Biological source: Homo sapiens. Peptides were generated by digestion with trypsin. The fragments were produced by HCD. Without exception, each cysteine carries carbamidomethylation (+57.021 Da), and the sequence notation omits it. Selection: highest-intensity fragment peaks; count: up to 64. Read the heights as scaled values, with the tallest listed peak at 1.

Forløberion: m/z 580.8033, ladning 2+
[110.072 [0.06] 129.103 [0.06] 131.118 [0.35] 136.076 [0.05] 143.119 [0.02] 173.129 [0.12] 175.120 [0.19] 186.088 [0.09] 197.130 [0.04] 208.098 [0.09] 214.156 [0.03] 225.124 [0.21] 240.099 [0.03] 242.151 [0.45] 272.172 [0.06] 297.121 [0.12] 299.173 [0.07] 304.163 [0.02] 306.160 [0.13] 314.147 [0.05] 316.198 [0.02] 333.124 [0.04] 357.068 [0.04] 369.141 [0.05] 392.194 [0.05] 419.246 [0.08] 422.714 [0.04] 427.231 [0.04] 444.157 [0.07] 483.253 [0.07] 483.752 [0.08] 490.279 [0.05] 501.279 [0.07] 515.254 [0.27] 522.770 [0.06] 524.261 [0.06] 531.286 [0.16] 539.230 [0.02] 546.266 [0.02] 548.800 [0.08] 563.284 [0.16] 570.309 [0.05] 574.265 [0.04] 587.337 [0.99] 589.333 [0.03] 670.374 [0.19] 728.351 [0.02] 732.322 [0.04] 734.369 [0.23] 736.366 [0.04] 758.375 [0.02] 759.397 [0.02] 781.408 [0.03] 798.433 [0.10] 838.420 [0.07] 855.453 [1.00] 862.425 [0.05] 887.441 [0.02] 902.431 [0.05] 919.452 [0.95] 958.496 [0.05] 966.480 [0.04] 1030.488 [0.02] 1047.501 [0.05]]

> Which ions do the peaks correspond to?
175.120 → y1
186.088 → internal-QG
214.156 → a2
225.124 → b2-NH3
242.151 → b2
299.173 → b3
306.160 → y2
314.147 → internal-QGQ
333.124 → internal-GQM[+15.9949]
419.246 → y3
427.231 → b4
490.279 → y4
524.261 → y9 2+
548.800 → precursor-CH4SO 2+
570.309 → y5-NH3
574.265 → b5
587.337 → y5
670.374 → y6-CH4SO
734.369 → y6
798.433 → y7-CH4SO
838.420 → b8-NH3
855.453 → b8
862.425 → y7
902.431 → y8-NH3
919.452 → y8
1030.488 → y9-NH3
1047.501 → y9

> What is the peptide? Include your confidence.
LQGQM[+15.9949]PALMR
Estimated probability: 0.99

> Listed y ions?
y1, y2, y3, y4, y5, y6, y7, y8 and y9.

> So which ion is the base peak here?
Identity of m/z 855.453: b8 - the first 8 residues (LQGQMPAL), charge 1+.

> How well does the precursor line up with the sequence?
We calculate m/z 580.7994, so the error is +6.8 ppm.

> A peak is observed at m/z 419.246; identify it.
The peak at m/z 419.246 belongs to y3, i.e. the last 3 residues (LMR), charge 1+.